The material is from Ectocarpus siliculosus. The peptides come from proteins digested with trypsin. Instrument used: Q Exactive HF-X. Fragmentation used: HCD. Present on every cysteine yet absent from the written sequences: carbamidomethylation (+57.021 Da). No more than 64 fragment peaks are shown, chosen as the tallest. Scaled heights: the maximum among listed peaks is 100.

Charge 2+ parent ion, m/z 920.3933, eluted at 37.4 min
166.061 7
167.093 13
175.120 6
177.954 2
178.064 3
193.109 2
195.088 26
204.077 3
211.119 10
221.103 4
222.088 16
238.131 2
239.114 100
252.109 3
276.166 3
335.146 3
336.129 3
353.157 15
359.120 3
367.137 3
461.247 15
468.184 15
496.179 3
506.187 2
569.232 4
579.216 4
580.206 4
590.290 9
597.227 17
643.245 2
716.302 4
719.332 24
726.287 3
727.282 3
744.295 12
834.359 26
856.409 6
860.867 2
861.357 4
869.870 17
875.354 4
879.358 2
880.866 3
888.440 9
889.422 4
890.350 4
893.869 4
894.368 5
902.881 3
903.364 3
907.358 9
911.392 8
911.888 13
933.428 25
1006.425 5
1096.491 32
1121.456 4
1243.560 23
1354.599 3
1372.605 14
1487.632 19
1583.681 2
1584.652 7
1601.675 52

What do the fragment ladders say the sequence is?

With m/z 920.3933 and charge 2+, the precursor has a neutral mass of 1838.772 Da.

y ladder as read from the C-terminus, with water plus a proton (19.018) as the base:
y1 175.120: +156.102 = R
y2 276.166: +101.046 = T
y4 461.247: +185.081 = a gap (could be A + N, or G + Q, in either order)
y5 590.290: +129.043 = E
y6 719.332: +129.042 = E
y7 834.359: +115.027 = D
y8 933.428: +99.069 = V
y9 1096.491: +163.063 = Y
y10 1243.560: +147.069 = F
y11 1372.605: +129.045 = E
y12 1487.632: +115.027 = D
y13 1601.675: +114.043 = N
Remainder from the last y ion to MH+: 238.10 = a gap (could be H + T, in either order)

b series | from N-terminus | start H+ (1.007):
b2 239.114: +238.107 = a gap (could be H + T, in either order)
b3 353.157: +114.043 = N
b4 468.184: +115.027 = D
b5 597.227: +129.043 = E
b6 744.295: +147.068 = F
b7 907.358: +163.063 = Y
b8 1006.425: +99.067 = V
b9 1121.456: +115.031 = D

Result: <gap 238.107>NDEFYVDEE<gap 185.081>TR, incomplete where a mass is shown.

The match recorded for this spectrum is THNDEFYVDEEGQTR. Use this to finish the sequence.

The gap of 238.107 is TH, calculated 238.107.
The gap of 185.081 is GQ, calculated 185.080.
Its calculated mass is 1838.771 Da, and the precursor gives 1838.772.

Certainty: near certain
Peak identities: 175.120 is y1; 211.119 is a2; 221.103 is b2-H2O; 239.114 is b2; 252.109 is internal HN; 276.166 is y2; 335.146 is b3-H2O; 336.129 is b3-NH3; 353.157 is b3; 359.120 is internal NDE; 367.137 is internal HND; 461.247 is y4; 468.184 is b4; 496.179 is internal HNDE; 506.187 is internal NDEF; 569.232 is a5; 579.216 is b5-H2O; 580.206 is b5-NH3; 590.290 is y5; 597.227 is b5; 716.302 is a6; 719.332 is y6; 726.287 is b6-H2O; 744.295 is b6; 834.359 is y7; 860.867 is y14-H2O^2+; 861.357 is y14-NH3^2+; 869.870 is y14^2+; 879.358 is a7; 907.358 is b7; 911.392 is prec-H2O^2+; 911.888 is prec-NH3^2+; 933.428 is y8; 1006.425 is b8; 1096.491 is y9; 1121.456 is b9; 1243.560 is y10; 1354.599 is y11-H2O; 1372.605 is y11; 1487.632 is y12; 1584.652 is y13-NH3; 1601.675 is y13